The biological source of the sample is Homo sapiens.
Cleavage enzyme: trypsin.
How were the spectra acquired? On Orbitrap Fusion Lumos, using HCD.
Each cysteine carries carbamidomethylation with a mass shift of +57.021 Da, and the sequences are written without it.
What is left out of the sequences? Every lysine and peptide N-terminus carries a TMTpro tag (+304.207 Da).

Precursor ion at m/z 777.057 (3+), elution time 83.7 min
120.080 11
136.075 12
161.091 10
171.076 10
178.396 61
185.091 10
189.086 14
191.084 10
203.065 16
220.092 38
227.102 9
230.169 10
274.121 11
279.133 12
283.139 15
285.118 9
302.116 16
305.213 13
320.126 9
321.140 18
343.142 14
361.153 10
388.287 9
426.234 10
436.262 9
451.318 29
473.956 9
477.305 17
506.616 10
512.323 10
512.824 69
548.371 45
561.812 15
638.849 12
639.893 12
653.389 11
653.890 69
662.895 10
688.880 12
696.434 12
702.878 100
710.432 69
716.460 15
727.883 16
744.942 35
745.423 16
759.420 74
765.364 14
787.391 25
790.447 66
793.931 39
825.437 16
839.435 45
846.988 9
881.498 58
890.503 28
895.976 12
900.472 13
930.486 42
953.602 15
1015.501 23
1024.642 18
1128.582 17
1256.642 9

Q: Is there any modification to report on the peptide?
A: Yes. Reportable: phosphorylation on S3.

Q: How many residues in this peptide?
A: Number of residues: 15.

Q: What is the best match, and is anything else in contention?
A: KFS[Phospho]APGQLCISMTSN (0.99)

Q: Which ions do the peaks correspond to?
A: 220.092 = y2 +SN, 321.140 = y3 +T, 561.812 = b4++, 638.849 = b6++ +PG, 702.878 = b7++ +Q, 759.420 = b8++ +L, 839.435 = b9++ +C, 895.976 = b10++ +I, 203.065 = y2-NH3, 953.602 = b3-H3PO4, 477.305 = b3-H3PO4++, 1024.642 = b4-H3PO4, 512.824 = b4-H3PO4++, 653.890 = b7-H3PO4++, 710.432 = b8-H3PO4++, 790.447 = b9-H3PO4++, 846.988 = b10-H3PO4++, 890.503 = b11-H3PO4++, 930.486 = b11-H2O++, 161.091 = int TS-CO, 171.076 = int TS-H2O, 189.086 = int TS, 274.121 = int LC, 283.139 = int PGQ, 302.116 = int SMT-H2O, 320.126 = int SMT, 343.142 = int CIS-H2O, 361.153 = int CIS, 120.080 = immonium F, 305.213 = cleaved tag

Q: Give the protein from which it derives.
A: Serine/threonine-protein kinase WNK1 (WNK1, Q9H4A3), residues 2284 to 2298.

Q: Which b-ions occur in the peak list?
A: b4, b6, b7, b8, b9 and b10.

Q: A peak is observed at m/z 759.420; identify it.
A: The peak at m/z 759.420 belongs to b8++, i.e. the first 8 residues (KFSAPGQL), charge 2+.